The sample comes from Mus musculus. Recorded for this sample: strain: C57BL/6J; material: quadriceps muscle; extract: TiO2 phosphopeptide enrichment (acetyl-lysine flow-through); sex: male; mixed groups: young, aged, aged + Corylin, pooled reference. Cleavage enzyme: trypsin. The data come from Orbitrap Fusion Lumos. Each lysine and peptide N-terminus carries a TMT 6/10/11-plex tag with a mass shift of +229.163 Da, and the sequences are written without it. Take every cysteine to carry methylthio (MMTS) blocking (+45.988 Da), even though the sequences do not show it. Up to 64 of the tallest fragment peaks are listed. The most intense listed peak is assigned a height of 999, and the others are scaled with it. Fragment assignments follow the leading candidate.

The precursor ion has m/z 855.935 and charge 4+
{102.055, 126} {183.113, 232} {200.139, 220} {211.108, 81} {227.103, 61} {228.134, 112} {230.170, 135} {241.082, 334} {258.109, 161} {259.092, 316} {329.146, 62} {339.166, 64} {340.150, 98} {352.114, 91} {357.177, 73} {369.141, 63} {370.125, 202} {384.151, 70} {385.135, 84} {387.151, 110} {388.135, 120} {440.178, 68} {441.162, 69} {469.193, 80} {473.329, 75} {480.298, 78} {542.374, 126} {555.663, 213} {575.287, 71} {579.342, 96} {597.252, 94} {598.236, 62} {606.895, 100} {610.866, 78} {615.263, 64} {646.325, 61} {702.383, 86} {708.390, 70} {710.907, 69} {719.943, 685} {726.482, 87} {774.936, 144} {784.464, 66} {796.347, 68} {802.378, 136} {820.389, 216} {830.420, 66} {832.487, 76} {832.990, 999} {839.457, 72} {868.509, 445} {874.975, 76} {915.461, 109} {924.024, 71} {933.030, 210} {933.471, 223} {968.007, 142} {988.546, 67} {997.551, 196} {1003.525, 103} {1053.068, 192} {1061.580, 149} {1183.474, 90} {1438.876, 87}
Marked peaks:
mz,ion
610.866,y7++
710.907,y9++ +AE
774.936,y11++ +GA
839.457,y12++ +E
874.975,y13++ +A
968.007,y15++ +GE
1003.525,y16++ +A
1053.068,y17++ +V
702.383,y17+++
575.287,b3+ +SEE
646.325,b4+ +A
820.389,b6+ +SS
933.471,b7+ +L
802.378,b6-H2O+
915.461,b7-H2O+
102.055,Imm-E
230.170,intact tag
Top candidate: SEEASSLPNGDVAGEAEGAAEGTEKAEK - 0.90
Mods: only the fixed ones
Molecular formula: C134[13C]12H237N34[15N]3O56
Intensity explained: 22%
Cleavages seen: 12 of 27
Protein: SH3 domain-binding glutamic acid-rich protein (Sh3bgr, Q9WUZ7)
Location: 108-135
Taxon: Mus musculus
Order not shown by the fragments: S1-E3, P8-D11, G14-E15, G18-A19, A20-E21, G22-K28